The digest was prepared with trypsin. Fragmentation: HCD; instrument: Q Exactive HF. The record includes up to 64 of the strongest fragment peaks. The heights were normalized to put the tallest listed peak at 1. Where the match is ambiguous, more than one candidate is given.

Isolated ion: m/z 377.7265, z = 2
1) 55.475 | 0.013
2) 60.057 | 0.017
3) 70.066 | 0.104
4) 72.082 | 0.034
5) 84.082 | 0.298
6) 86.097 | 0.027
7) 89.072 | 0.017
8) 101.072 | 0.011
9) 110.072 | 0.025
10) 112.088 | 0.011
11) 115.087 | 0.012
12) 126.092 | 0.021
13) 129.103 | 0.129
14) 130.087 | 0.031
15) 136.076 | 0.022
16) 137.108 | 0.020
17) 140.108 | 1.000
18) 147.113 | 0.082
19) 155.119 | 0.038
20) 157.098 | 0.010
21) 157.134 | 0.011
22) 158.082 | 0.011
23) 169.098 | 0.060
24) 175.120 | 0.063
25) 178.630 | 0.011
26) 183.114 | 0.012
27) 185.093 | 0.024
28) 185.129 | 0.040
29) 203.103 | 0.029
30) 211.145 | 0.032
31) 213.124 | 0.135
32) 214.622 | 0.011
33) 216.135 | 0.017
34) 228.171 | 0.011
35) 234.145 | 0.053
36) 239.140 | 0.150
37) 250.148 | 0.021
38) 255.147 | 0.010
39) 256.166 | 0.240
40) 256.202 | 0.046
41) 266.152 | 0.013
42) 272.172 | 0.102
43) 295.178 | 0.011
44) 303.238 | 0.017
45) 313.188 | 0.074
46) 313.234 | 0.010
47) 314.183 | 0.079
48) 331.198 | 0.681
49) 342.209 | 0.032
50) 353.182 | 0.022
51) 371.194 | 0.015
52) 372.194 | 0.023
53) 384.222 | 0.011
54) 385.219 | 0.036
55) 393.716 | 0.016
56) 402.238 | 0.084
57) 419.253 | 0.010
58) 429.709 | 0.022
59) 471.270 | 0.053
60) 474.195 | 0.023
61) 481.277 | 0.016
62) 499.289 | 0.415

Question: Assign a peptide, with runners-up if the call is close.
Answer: AK[+56.0262]PAPSK, probability 0.90

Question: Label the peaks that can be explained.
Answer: y1 = 147.113, y2 = 234.145, y3 = 331.198, y4 = 402.238, y5 = 499.289, y5(2+) = 250.148, y6(2+) = 342.209, b2 = 256.166, y1-H2O = 129.103, y1-NH3 = 130.087, y2-H2O = 216.135, y3-H2O = 313.188, y4-H2O = 384.222, y5-H2O = 481.277, b2-NH3 = 239.140, a2 = 228.171, internal-PS-CO = 157.098, internal-PA = 169.098, internal-PS = 185.093, internal-PAP = 266.152, internal-PAPS = 353.182, Imm-P = 70.066, Imm-K-NH3 = 84.082

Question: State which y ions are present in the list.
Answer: y1, y2, y3, y4, y5 and y6.

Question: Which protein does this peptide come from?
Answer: Activator of 90 kDa heat shock protein ATPase homolog 1 (AHSA1, O95433), residues 188 to 194.

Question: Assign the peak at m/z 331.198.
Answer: The annotation at m/z 331.198 is y3, which stands for the last 3 residues (PSK), charge 1+.